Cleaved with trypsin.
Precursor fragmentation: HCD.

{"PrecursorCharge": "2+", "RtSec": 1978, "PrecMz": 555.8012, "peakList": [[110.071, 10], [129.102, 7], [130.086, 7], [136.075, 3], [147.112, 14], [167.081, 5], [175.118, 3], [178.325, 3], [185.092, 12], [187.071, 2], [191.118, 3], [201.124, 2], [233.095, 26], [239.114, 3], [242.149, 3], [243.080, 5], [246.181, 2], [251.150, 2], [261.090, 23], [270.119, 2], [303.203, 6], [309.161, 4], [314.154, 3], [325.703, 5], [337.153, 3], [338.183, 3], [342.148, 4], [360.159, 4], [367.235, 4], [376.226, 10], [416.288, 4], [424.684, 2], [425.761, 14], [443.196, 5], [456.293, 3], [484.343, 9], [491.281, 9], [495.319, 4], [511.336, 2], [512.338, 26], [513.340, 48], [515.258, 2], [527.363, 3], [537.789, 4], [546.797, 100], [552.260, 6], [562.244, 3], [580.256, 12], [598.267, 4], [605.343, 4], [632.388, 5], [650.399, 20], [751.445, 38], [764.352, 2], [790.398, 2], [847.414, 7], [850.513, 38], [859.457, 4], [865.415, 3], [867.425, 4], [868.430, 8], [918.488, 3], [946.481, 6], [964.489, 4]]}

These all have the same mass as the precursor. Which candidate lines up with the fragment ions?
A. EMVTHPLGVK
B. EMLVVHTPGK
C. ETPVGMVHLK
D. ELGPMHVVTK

Best fit: A

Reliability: 99%
Assignments: 110.07 (imm. H), 129.10 (y1-H2O), 130.09 (y1-NH3), 147.11 (y1), 201.12 (internal-VT), 233.10 (a2), 239.11 (internal-TH), 243.08 (b2-H2O), 246.18 (y2), 261.09 (b2), 303.20 (y3), 325.70 (y6++), 338.18 (internal-VTH), 342.15 (b3-H2O), 360.16 (b3), 367.24 (internal-PLGV), 376.23 (y7++), 416.29 (y4), 425.76 (y8++), 443.20 (b4-H2O), 491.28 (y9++), 513.34 (y5), 546.80 (precursor-H2O++), 580.26 (b5-H2O), 598.27 (b5), 650.40 (y6), 751.45 (y7), 790.40 (b7-H2O), 847.41 (b8-H2O), 850.51 (y8), 865.42 (b8), 946.48 (b9-H2O), 964.49 (b9)